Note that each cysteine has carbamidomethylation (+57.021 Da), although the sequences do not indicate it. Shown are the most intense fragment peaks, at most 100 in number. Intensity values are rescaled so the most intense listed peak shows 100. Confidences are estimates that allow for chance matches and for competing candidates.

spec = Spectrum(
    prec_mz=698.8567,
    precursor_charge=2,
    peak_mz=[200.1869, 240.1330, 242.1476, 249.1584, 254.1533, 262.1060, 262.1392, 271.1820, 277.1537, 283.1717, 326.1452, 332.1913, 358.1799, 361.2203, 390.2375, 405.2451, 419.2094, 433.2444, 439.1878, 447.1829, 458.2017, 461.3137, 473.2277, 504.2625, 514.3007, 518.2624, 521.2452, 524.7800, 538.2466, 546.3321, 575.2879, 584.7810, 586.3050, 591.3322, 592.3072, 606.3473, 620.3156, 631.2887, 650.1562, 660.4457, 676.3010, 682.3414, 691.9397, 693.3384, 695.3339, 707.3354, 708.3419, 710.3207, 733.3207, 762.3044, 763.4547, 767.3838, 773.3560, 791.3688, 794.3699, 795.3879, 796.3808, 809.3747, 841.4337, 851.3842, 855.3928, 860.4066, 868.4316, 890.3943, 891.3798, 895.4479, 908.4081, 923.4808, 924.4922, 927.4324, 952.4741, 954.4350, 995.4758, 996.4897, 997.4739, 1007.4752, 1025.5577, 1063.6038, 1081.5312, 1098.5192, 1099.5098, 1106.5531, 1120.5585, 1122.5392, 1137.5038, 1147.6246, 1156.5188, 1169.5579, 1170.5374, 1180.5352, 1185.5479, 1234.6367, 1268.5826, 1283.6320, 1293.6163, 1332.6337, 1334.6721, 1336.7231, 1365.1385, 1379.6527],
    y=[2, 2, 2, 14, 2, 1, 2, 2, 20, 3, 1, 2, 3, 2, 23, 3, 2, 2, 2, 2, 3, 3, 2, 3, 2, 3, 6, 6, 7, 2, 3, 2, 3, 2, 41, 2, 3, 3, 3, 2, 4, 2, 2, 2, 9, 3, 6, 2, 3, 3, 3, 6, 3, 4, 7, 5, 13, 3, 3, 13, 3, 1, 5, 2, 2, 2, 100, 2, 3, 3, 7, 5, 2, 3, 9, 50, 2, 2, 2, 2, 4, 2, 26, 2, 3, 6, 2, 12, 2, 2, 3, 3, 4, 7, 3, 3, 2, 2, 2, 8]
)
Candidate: LYIVGGSDPYGQK
Probability: 0.99
Molecular formula: C64H97N15O20; Mass error: -3.3 ppm; Matched intensity: 54%; Bond coverage: 10 of 12; From protein: Influenza virus NS1A-binding protein homolog (Ivns1abp, Q920Q8); Residues: 465-477
Peak labels: 332.1913 [y3] | 592.3072 [y5] | 707.3354 [y6] | 794.3699 [y7] | 851.3842 [y8] | 908.4081 [y9] | 1007.4752 [y10] | 1120.5585 [y11] | 1283.6320 [y12] | 277.1537 [b2] | 390.2375 [b3] | 546.3321 [b5] | 1122.5392 [b11] | 575.2879 [y5-NH3] | 890.3943 [y9-H2O] | 891.3798 [y9-NH3] | 249.1584 [a2] | 433.2444 [internal-YIVG]

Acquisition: Sampled organism(s): Mus musculus. The sample: treatment: proximity-dependent biotinylation of Lima1 interactors; extract: anti-biotin antibody enrichment of biotinylated peptides. Protease for the digest: trypsin. Analysis was carried out on timsTOF Pro. These are deconvoluted peaks, so an ion of higher charge, the precursor included, can appear at its 1+ m/z.